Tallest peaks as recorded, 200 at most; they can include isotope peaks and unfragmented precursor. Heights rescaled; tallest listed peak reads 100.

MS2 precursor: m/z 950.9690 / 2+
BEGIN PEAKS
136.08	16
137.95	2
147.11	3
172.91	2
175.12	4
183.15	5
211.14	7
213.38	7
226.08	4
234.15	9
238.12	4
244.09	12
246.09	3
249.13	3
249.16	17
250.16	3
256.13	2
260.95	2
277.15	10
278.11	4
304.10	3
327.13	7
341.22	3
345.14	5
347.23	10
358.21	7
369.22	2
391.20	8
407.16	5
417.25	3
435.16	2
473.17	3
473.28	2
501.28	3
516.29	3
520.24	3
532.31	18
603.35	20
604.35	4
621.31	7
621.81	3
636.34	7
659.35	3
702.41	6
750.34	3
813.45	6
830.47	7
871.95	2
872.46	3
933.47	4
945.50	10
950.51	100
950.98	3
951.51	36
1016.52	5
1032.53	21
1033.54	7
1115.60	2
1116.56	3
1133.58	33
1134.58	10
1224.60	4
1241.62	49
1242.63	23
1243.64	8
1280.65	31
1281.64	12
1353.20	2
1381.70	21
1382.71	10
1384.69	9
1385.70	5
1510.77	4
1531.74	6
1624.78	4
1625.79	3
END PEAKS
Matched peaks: 136.08 is immonium Y, 147.11 is y1, 226.08 is int. NE-H2O, 234.15 is y2, 244.09 is int. NE, 249.13 is int. TF, 249.16 is a2, 250.16 is a2 iso1, 277.15 is b2, 278.11 is int. YN, 327.13 is int. NET-H2O, 345.14 is int. NET, 347.23 is y3, 391.20 is b3, 407.16 is int. YNE, 520.24 is b4, 532.31 is y5, 603.35 is y6, 604.35 is y6 iso1, 702.41 is y7, 750.34 is b6-H2O, 813.45 is y8-NH3, 830.47 is y8, 945.50 is y9, 1032.53 is y10, 1033.54 is y10 iso1, 1116.56 is y11-NH3, 1133.58 is y11, 1134.58 is y11 iso1, 1280.65 is y12, 1381.70 is y13, 1382.71 is y13 iso1, 1624.78 is y15, 1625.79 is y15 iso1
Potential peptides:
1. LYNETFTSDQVAGQLSK [0.99]
PTMs: none
Molecular formula: C83H129N21O30
Calculated mass: 1899.9214 Da
Intensity explained: 48%
Order taken from the database: L1-Y2, G13-Q14

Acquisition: Biological source: Maribacter sp. MAR_2009_72. Digestion enzyme: trypsin. Acquisition details: instrument Q Exactive HF, fragmentation HCD.